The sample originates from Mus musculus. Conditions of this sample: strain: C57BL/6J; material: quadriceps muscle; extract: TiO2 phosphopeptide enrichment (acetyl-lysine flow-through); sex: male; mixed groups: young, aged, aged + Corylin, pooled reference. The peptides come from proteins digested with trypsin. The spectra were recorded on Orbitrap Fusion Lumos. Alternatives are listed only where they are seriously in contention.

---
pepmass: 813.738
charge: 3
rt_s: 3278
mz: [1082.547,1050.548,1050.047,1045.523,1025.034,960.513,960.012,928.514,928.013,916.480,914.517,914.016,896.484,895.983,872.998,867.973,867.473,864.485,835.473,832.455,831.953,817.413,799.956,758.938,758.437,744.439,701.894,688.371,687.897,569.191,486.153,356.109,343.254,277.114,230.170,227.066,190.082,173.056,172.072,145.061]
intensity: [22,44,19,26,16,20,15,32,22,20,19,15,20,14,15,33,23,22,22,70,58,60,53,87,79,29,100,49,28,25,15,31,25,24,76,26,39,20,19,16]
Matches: {"[TMT6plex]-LTEDEVEK[TMT6plex]LM[Oxidation]AGQEDSNG": "99%"}
Mods: a TMT 6/10/11-plex tag on the N-terminus, a TMT 6/10/11-plex tag on K8 and oxidation on M10
Molecular formula: C95[13C]8H169N23[15N]2O40S
Calculated mass: 2438.1888 Da
Backbone bonds with an ion: 13 of 17
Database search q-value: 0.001
From protein: Myosin light chain 3 (Myl3, P09542)
Location: 173-190
Protein's organism: Mus musculus
Precursor neutral mass: 2438.192 Da
Specificity: one end was not made by the enzyme
Stretches of unproven order: T2-D4, E14-D15, N17-G18
Ions assigned: y2-H2O 172.072, y2-NH3 173.056, y2 190.082, tag ion 230.170, y3 277.114, b1 343.254, b4 688.371, b8(2+) 701.894, b9(2+) 758.437, b9(2+) M+1 758.938, b5 817.413, b10(2+) 831.953, b10(2+) M+1 832.455, b11(2+) 867.473, b11(2+) M+1 867.973, b12(2+) 895.983, b12(2+) M+1 896.484, b6 916.480, b13(2+) 960.012, b13(2+) M+1 960.513, b7 1045.523